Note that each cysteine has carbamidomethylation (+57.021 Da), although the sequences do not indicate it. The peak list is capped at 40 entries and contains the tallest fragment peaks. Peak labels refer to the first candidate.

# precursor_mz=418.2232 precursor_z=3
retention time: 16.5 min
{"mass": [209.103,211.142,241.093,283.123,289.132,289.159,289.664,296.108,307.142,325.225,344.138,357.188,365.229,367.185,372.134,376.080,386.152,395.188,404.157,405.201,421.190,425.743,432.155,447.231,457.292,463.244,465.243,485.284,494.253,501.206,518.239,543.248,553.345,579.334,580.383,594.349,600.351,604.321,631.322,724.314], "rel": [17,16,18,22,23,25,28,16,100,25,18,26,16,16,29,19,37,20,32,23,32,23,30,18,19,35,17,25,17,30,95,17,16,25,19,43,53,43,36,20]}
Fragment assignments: 307.142 -> y2, 421.190 -> y3, 518.239 -> y4, 631.322 -> y5, 485.284 -> b4, 289.132 -> y2-18, 404.157 -> y3-17, 501.206 -> y4-17, 211.142 -> b2-17, 457.292 -> a4, 357.188 -> int. VWA, 372.134 -> int. PNC, 494.253 -> int. VWAH
Best hit: KVWAHLPNCK
Posterior probability: 95%
Modifications: only the fixed ones; Chemical formula: C57H89N17O13S; Matched intensity: 42%; Bond coverage: 5 of 9; Protein: Hemopexin (hpxb, A0A6P6JKY0); Residues: 194-203; Neutral mass: 1251.648 Da

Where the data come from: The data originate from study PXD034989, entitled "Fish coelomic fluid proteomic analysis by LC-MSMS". Proteins were subjected to digestion with trypsin. Measured on timsTOF Pro.